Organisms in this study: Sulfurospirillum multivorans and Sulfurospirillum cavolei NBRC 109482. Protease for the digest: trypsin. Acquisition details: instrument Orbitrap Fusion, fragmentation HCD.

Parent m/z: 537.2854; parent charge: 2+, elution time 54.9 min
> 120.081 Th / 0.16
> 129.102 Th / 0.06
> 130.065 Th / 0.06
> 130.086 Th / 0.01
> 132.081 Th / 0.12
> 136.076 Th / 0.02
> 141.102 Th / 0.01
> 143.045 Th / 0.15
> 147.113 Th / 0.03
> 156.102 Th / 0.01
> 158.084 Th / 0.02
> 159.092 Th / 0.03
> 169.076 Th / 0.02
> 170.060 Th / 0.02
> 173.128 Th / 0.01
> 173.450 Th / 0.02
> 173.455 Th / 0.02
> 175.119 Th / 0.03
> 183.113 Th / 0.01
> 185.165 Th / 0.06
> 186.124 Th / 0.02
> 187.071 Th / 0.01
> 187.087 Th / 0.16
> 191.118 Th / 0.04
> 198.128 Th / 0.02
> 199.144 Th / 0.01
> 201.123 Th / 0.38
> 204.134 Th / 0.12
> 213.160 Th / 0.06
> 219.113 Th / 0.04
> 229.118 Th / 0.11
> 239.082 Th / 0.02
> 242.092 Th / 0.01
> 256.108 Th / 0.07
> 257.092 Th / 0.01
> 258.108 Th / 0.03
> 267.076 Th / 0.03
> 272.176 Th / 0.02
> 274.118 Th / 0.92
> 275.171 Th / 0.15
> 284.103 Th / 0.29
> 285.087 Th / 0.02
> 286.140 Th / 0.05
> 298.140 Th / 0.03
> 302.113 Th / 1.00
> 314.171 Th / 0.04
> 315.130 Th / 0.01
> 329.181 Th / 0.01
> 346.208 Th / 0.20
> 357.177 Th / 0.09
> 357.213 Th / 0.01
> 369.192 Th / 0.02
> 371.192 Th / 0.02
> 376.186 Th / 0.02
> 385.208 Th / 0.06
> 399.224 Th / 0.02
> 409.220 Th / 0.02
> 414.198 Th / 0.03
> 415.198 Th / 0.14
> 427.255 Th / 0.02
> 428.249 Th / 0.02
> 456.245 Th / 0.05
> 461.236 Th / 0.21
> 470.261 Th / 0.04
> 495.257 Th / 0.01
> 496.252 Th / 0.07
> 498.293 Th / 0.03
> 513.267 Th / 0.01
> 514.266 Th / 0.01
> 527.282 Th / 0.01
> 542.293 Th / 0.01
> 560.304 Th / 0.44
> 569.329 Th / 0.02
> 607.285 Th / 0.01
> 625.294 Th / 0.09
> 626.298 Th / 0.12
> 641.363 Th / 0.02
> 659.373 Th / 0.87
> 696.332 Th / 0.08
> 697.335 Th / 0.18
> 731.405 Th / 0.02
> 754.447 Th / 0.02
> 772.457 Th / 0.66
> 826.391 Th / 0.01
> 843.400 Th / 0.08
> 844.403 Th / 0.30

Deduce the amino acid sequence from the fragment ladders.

For the precursor at m/z 537.2854 in charge state 2+, the neutral mass is 1072.556 Da.

In the y series, reading runs from the C-terminus and begins at water plus a proton (19.018):
y1 147.113: +128.095 = K
y2 204.134: +57.021 = G
y3 275.171: +71.037 = A
y4 346.208: +71.037 = A
y5 461.236: +115.028 = D
y6 560.304: +99.068 = V
y7 659.373: +99.069 = V
y8 772.457: +113.084 = L/I
End of the y ladder to MH+: 301.11 = a gap consistent with D + W

b series, N-terminal end first, starting from the mass of a proton (1.007):
b2 302.113: +301.106 = a gap consistent with D + W
b3 415.198: +113.085 = L/I
b4 514.266: +99.068 = V

The steps fix <301.106>LVVDAAGK, where a mass stands for residues that they leave open. Each L may be isoleucine.

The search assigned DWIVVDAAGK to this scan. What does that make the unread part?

301.106: DW, 301.106 by calculation
Whole peptide: calculated 1072.555 Da, measured 1072.556.

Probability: 0.99
Ion assignments: 129.102 y1-H2O, 130.086 y1-NH3, 147.113 y1, 159.092 immonium W, 185.165 internal IV-CO, 186.124 y2-H2O, 187.071 internal DA, 199.144 internal VV, 204.134 y2, 213.160 internal IV, 258.108 internal DAA, 274.118 a2, 275.171 y3, 284.103 b2-H2O, 286.140 internal VDA, 302.113 b2, 314.171 internal VVD, 315.130 internal DAAG, 329.181 y4-NH3, 346.208 y4, 357.177 internal VDAA, 385.208 internal VVDA, 415.198 b3, 427.255 internal IVVD, 461.236 y5, 496.252 b4-H2O, 514.266 b4, 542.293 y6-H2O, 560.304 y6, 641.363 y7-H2O, 659.373 y7, 754.447 y8-H2O, 772.457 y8
Probably mixed in: DIFAESFSR/2 at m/z 536.26, with 175.119 y1, 229.118 b2, 376.186 b3, 409.220 y3, 625.294 y5, 696.332 y6, 843.400 y7